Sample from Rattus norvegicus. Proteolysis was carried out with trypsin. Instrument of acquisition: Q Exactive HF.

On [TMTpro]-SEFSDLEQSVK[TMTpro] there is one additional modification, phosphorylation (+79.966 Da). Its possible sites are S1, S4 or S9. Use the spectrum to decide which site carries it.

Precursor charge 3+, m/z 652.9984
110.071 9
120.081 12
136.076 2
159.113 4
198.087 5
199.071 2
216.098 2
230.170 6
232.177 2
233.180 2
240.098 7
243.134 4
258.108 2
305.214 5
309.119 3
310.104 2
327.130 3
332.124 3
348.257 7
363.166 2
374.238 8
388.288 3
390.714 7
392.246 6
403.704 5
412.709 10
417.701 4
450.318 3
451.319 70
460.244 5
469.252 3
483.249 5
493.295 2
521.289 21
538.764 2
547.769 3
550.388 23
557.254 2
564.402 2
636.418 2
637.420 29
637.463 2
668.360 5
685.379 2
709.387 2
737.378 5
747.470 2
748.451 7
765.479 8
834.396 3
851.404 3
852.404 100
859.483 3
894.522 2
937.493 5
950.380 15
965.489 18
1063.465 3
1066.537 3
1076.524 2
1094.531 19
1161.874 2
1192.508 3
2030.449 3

The signal assigned to b1 at 392.246, b2 at 521.289 and b3 at 668.360 is compatible with S4 and not with S1. Ion evidence (y3 at 637.420, y4 at 765.479 and b5 at 950.380) fits S4, not S9. It is on S4, making the peptide [TMTpro]-SEFS[Phospho]DLEQSVK[TMTpro].

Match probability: 99%
Ions assigned:
451.319	y1
550.388	y2
637.420	y3
765.479	y4
894.522	y5
392.246	b1
521.289	b2
668.360	b3
950.380	b5
1063.465	b6
1192.508	b7
747.470	y4-H2O
748.451	y4-NH3
374.238	y4-H2O++
737.378	b4-H3PO4
852.404	b5-H3PO4
965.489	b6-H3PO4
1094.531	b7-H3PO4
493.295	a2
198.087	int(QS-H2O)
216.098	int(QS)
240.098	int(EQ-H2O)
243.134	int(LE)
258.108	int(EQ)
120.081	imm(F)
305.214	intact tag